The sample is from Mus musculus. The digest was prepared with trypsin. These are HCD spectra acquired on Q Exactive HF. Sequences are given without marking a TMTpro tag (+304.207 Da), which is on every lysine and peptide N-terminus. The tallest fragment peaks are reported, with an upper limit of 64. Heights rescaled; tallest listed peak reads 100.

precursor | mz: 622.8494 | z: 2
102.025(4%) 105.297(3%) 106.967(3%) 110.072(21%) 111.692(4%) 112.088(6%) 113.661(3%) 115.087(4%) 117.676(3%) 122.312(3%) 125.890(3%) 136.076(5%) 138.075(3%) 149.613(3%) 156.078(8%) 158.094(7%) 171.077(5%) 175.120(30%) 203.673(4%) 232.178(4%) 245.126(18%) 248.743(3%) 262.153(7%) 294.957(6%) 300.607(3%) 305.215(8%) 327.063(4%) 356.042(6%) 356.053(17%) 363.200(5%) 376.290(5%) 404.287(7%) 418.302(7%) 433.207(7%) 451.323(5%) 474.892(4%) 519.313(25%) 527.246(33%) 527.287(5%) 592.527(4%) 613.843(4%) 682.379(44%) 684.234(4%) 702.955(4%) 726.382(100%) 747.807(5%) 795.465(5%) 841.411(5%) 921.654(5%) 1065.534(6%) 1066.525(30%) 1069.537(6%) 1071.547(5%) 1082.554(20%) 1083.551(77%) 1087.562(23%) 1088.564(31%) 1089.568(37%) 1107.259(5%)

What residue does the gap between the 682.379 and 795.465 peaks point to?
Observed difference: 113.086. Matching residue: leucine or isoleucine (L/I). Residue mass: 113.084.

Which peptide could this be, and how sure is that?
VDYISTSR
Confidence: confident, 99%
Alternative assignments: none close

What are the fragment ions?
175.120 -> y1; 262.153 -> y2; 363.200 -> y3; 726.382 -> y6; 841.411 -> y7; 404.287 -> b1; 519.313 -> b2; 682.379 -> b3; 795.465 -> b4; 158.094 -> y1-17; 245.126 -> y2-17; 433.207 -> y4-17; 376.290 -> a1; 613.843 -> parent-18^2; 112.088 -> Imm-R-17; 136.076 -> Imm-Y; 305.215 -> whole tag

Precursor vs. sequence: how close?
A theoretical m/z of 622.8439 puts the error at +8.8 ppm.

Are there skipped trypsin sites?
Zero missed sites.